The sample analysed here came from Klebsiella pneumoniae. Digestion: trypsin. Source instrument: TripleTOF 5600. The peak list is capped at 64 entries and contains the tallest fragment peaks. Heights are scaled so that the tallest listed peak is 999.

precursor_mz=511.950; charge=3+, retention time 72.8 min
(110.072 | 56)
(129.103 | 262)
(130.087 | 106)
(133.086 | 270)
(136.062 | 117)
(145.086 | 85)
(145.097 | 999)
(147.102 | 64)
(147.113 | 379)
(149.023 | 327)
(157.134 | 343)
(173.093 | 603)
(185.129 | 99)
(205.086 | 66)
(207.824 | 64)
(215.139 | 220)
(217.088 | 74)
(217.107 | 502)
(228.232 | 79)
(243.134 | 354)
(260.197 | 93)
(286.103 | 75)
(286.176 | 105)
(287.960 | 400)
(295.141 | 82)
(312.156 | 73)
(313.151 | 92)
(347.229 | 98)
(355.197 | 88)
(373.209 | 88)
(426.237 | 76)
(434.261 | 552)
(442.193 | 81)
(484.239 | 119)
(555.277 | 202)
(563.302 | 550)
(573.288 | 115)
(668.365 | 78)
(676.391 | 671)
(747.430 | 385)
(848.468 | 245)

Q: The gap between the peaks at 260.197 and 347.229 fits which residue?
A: Gap: 87.032 | Match: serine (S) | Residue mass: 87.032

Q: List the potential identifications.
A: {"TAIESALTALESSLK": 0.99}

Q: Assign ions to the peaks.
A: 129.103 [y1-H2O], 130.087 [y1-NH3], 145.097 [a2], 147.113 [y1], 157.134 [AI-CO internal], 173.093 [b2], 185.129 [AI internal], 215.139 [LT internal], 243.134 [IE internal], 260.197 [y2], 286.176 [b3], 347.229 [y3], 373.209 [SALT internal], 434.261 [y4], 484.239 [b5-H2O], 555.277 [b6-H2O], 563.302 [y5], 573.288 [b6], 668.365 [b7-H2O], 676.391 [y6], 747.430 [y7], 848.468 [y8]